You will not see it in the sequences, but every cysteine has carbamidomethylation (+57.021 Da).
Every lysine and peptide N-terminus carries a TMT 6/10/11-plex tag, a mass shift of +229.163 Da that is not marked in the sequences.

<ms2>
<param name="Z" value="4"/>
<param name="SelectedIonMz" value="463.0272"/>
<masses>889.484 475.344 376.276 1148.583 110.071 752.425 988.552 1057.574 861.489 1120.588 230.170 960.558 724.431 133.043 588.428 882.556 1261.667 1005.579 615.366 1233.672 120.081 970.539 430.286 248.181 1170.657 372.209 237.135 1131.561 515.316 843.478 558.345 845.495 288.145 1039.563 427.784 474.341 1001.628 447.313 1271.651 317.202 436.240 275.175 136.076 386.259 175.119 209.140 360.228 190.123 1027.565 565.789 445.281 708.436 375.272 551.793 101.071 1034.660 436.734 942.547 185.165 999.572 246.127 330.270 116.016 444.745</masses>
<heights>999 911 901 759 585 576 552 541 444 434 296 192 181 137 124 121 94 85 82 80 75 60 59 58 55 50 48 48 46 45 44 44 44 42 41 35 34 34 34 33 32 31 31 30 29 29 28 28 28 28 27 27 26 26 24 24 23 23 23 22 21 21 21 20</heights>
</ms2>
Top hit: SIQGHHVCLLVK, probability 0.99
Modifications: only the fixed ones
Molecular formula: C77[13C]8H143N21[15N]2O20S
Error: -0.7 ppm
Explained intensity: 81%
Backbone bonds with an ion: 11 of 11
From protein: AP-3 complex subunit delta-1 (AP3D1, O14617)
Precursor neutral mass: 1848.080 Da
Annotation: 101.071 = immonium Q; 110.071 = immonium H; 133.043 = immonium C(cam); 209.140 = internal HV-CO; 230.170 = tag ion; 237.135 = internal HV; 317.202 = b1+; 376.276 = y1+; 430.286 = b2+; 436.240 = b6-H2O++; 436.734 = b6-NH3++; 475.344 = y2+; 558.345 = b3+; 565.789 = b8-H2O++; 588.428 = y3+; 615.366 = b4+; 724.431 = a5+; 752.425 = b5+; 861.489 = a6+; 889.484 = b6+; 960.558 = a7+; 970.539 = b7-H2O+; 988.552 = b7+; 1120.588 = a8+; 1131.561 = b8-NH3+; 1148.583 = b8+; 1233.672 = a9+; 1261.667 = b9+

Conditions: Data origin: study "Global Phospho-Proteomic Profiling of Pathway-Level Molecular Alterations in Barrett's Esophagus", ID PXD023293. Sample species: Homo sapiens. Recorded for this sample: material: esophageal biopsy; multiplexed: Barrett's esophagus, paired adjacent normal and non-Barrett's control biopsies. Protease for the digest: trypsin. The measurements were made on Q Exactive HF-X. Fragments with a clear isotope pattern were recalculated as singly charged ions.